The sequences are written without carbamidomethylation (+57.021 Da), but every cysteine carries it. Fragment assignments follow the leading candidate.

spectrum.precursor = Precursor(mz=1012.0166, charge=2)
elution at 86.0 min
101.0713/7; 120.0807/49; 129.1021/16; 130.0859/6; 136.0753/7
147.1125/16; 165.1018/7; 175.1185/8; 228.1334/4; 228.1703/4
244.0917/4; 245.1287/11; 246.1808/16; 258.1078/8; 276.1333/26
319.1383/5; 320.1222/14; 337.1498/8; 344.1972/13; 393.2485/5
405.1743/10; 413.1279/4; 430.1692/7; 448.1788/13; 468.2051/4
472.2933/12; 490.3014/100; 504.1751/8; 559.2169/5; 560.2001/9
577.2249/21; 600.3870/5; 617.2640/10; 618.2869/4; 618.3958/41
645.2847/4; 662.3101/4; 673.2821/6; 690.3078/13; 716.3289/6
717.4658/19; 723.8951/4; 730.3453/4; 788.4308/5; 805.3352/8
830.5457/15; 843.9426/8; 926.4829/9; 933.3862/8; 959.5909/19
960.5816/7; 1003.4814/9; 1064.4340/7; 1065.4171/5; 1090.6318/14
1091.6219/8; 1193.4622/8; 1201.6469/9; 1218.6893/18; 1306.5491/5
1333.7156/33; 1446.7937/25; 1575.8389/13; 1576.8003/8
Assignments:
| m/z | ion |
|---|---|
| 147.11 | y1 +K |
| 246.18 | y2 +V |
| 393.25 | y3 +F |
| 490.30 | y4 +P |
| 618.40 | y5 +K |
| 717.47 | y6 +V |
| 830.55 | y7 +I |
| 959.59 | y8 +E |
| 1090.63 | y9 +M |
| 1218.69 | y10 +Q |
| 1333.72 | y11 +D |
| 1446.79 | y12 +L |
| 1575.84 | y13 +E |
| 788.43 | y13(2+) |
| 320.12 | b3 +GDF |
| 448.18 | b4 +Q |
| 577.22 | b5 +E |
| 690.31 | b6 +L |
| 805.34 | b7 +D |
| 933.39 | b8 +Q |
| 1064.43 | b9 +M |
| 1306.55 | b11 +EI |
| 129.10 | y1-H2O |
| 130.09 | y1-NH3 |
| 228.17 | y2-H2O |
| 472.29 | y4-H2O |
| 843.94 | y14-NH3(2+) |
| 430.17 | b4-H2O |
| 559.22 | b5-H2O |
| 560.20 | b5-NH3 |
| 673.28 | b6-NH3 |
| 662.31 | a6 |
| 244.09 | DQ internal |
| 245.13 | PF internal |
| 258.11 | QE internal |
| 276.13 | FQ internal |
| 344.20 | PFV internal |
| 405.17 | FQE internal |
| 504.18 | DQME internal |
| 101.07 | imm(Q) |
| 120.08 | imm(F) |
Candidate peptides:
- GDFQELDQMEIVKPFVK (0.99)
Chemical formula: C92H143N21O28S
Calculated mass: 2022.0132 Da
Share of listed intensity explained: 81%
Backbone bonds with an ion: 14 of 16
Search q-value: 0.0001
Protein's organism: Marchantia polymorpha
Residues whose order the peaks leave open: G1-F3

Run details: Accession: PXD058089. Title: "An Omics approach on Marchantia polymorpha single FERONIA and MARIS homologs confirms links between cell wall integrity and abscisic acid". Taxon: Marchantia polymorpha. The sample: run type: fraction series; material: thallus with rhizoids; pooled conditions: Tak-1, Tak-2, Mpfer-1, Mpmri-1; extract: strong cation exchange fractionation; fraction: SCX fraction 7. enzyme=trypsin. The mass spectrometer used was Q Exactive Plus, with HCD as the fragmentation method.